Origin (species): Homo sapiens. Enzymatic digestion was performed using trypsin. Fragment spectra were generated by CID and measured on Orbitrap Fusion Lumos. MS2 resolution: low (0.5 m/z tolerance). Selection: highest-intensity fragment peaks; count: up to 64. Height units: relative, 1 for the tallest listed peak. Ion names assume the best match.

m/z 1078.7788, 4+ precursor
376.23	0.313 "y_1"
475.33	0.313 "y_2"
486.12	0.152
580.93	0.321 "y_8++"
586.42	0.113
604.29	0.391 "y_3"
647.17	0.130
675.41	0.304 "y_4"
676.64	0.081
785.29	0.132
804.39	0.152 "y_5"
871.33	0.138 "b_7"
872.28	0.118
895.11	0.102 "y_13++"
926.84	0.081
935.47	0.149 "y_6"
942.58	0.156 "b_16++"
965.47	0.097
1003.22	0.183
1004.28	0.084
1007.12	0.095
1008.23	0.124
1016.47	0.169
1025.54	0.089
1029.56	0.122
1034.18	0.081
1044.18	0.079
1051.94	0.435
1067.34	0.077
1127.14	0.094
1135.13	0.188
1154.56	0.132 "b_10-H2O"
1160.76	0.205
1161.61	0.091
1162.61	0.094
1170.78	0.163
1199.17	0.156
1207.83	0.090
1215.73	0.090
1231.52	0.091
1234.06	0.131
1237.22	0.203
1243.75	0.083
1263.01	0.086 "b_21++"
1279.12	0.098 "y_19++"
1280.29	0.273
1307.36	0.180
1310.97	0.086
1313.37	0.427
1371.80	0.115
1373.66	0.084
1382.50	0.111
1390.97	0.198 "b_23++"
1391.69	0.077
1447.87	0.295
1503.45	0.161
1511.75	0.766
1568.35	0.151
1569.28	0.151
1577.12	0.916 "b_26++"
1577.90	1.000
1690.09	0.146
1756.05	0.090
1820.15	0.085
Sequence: TQHEEFVTSLAQQQQQQQQQQQQLQMPQMEAEVK(+229.16), strong, 90%
Chemical formula: C178[13C]4H292N53[15N]O63S2
Calculated monoisotopic mass: 4311.0851 Da
Precursor error: +0.2 ppm
Explained intensity: 31%
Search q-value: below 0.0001
Protein's organism: Homo sapiens
Neutral mass: 4311.086 Da